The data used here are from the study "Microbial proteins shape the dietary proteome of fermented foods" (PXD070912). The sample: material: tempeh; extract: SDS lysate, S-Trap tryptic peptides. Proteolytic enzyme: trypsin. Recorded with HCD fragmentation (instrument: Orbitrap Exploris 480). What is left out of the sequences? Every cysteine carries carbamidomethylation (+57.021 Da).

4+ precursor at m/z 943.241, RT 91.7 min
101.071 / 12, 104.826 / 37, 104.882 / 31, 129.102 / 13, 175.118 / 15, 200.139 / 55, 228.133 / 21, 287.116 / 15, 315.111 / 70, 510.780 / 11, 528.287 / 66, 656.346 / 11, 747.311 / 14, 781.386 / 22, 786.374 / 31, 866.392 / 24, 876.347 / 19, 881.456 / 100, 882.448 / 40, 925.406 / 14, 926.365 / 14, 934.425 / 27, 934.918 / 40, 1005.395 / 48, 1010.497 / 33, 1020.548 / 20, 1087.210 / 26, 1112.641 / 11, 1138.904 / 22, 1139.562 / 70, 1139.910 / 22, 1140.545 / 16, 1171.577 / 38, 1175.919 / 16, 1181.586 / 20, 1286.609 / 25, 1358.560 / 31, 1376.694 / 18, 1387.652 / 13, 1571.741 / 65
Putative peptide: NIQGVAGLGHAPISLPNQLASHFGLQHQFTTCLSR [toss-up]
Peak assignments:
- a2+, 200.139
- y20++, 1171.577
- y32+++, 1138.904
- y20+++, 781.386
- b2+, 228.133
- y33+++, 1181.586
- y24++, 1376.694
- y1+, 175.118
- immonium Q, 101.071